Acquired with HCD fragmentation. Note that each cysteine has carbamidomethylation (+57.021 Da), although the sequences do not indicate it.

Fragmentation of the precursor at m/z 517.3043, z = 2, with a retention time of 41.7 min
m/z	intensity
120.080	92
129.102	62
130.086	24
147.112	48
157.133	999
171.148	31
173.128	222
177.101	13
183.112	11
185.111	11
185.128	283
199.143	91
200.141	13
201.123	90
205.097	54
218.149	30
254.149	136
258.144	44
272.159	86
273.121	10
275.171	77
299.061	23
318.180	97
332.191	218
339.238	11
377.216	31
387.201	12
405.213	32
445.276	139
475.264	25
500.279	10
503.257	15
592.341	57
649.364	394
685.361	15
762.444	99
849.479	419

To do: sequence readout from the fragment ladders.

For the precursor at m/z 517.3043 in charge state 2+, the neutral mass is 1032.594 Da.

y series from the C-terminal end, starting value H2O + H+ (19.018):
y1 147.112: +128.094 = K
y2 218.149: +71.037 = A
y3 275.171: +57.022 = G
y4 332.191: +57.020 = G
y5 445.276: +113.085 = L/I
y6 592.341: +147.065 = F
y7 649.364: +57.023 = G
y8 762.444: +113.080 = L/I
y9 849.479: +87.035 = S
Last y ion to whole peptide (MH+): 184.12 = possibly A + L/I (order not shown)

With a proton (1.007) as the starting point, the b ladder from the N-terminus reads:
b2 185.128: +184.121 = possibly A + L/I (order not shown)
b3 272.159: +87.031 = S

Together the steps give {184.121}SLGFLGGAK, with each open stretch written as its mass. L is written for L/I.

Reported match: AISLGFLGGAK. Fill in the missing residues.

AI accounts for the 184.121 gap (calc. 184.121).
Its calculated mass is 1032.597 Da, and the precursor gives 1032.594.

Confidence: firm, 99%
Ion assignments: 120.080 [imm F], 129.102 [y1-18], 130.086 [y1-17], 147.112 [y1], 157.133 [a2], 177.101 [GF-28 internal], 185.128 [b2], 201.123 [y2-17], 205.097 [GF internal], 218.149 [y2], 254.149 [b3-18], 258.144 [y3-17], 272.159 [b3], 275.171 [y3], 318.180 [LGF internal], 332.191 [y4], 405.213 [SLGF internal], 445.276 [y5], 592.341 [y6], 649.364 [y7], 762.444 [y8], 849.479 [y9]